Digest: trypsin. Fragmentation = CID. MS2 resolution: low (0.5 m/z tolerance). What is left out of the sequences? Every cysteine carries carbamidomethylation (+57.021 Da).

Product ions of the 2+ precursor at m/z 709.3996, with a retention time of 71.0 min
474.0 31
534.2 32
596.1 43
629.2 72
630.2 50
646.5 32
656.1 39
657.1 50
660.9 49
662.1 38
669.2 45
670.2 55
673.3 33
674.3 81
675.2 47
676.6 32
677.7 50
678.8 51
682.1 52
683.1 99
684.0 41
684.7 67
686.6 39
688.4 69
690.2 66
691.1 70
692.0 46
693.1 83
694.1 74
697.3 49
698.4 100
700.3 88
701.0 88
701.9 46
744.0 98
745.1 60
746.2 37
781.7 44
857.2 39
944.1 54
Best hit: STTLATVADILQGK
ID confidence: possible
Also possible: nothing close
Ion assignments:
  673.3 y6
  744.0 y7 +A
  944.1 y9 +TV
  474.0 b5
  700.3 precursor-H2O(2+)